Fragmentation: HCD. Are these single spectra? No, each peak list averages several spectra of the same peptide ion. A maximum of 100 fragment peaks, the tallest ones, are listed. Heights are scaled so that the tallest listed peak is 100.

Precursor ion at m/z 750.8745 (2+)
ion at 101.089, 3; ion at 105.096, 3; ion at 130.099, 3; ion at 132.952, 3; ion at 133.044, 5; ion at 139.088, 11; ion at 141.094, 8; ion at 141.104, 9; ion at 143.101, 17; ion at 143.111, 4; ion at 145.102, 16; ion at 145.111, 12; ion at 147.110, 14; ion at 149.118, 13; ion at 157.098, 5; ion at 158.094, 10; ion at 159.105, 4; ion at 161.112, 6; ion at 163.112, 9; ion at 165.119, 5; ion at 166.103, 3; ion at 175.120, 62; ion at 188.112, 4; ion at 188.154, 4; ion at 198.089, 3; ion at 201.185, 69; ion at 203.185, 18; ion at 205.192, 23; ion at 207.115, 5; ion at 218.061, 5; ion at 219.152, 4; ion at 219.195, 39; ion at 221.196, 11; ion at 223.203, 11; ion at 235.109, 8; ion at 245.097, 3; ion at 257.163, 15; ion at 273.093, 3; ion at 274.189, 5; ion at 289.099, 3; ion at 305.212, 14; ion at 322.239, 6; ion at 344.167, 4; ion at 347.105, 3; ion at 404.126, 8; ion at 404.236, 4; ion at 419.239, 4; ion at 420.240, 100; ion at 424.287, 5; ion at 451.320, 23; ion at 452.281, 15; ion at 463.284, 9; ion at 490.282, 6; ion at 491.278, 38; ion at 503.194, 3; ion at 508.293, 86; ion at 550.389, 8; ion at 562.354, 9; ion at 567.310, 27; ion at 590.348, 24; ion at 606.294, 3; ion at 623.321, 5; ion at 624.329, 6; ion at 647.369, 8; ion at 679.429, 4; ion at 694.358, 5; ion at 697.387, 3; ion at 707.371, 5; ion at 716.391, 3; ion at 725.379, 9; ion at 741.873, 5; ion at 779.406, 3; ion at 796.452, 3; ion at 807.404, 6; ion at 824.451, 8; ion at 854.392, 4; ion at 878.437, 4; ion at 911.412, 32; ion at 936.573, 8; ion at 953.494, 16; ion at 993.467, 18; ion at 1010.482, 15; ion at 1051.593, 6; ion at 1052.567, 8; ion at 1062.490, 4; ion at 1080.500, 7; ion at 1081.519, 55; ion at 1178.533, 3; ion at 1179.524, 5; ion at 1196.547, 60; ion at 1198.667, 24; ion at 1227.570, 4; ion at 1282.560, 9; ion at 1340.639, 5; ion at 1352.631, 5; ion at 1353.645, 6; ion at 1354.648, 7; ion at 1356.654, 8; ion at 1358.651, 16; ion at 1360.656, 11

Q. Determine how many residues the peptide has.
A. 11 residues long.

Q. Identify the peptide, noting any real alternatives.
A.
1) [iTRAQ8plex]-DAVGC[Carbamidomethyl]ADSFVR (99%)

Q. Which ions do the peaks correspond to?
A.
175.120 y1+
274.189 y2+
508.293 y4+
623.321 y5+
694.358 y6+
854.392 y7+
911.412 y8+
1010.482 y9+
1081.519 y10+
420.240 b1+
491.278 b2+
590.348 b3+
647.369 b4+
807.404 b5+
878.437 b6+
993.467 b7+
1080.500 b8+
1227.570 b9+
158.094 y1-NH3+
257.163 y2-NH3+
404.236 y3-NH3+
490.282 y4-H2O+
606.294 y5-NH3+
1062.490 b8-H2O+
463.284 a2+
562.354 a3+
779.406 a5+
741.873 precursor-H2O++
157.098 internal VG
207.115 internal SF-CO
218.061 internal GC[Carbamidomethyl]
235.109 internal SF
289.099 internal GC[Carbamidomethyl]A
347.105 internal C[Carbamidomethyl]AD
404.126 internal GC[Carbamidomethyl]AD
133.044 immonium C(cam)
305.212 tag ion

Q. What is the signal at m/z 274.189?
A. Ion: y2+. m/z: 274.189. Corresponds to the last 2 residues (VR), charge 1+.

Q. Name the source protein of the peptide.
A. Uncharacterized protein YgaM (ygaM, P0ADQ7), residues 73 to 83.

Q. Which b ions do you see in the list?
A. b1, b2, b3, b4, b5, b6, b7, b8 and b9.

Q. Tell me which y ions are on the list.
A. y1, y2, y4, y5, y6, y7, y8, y9 and y10.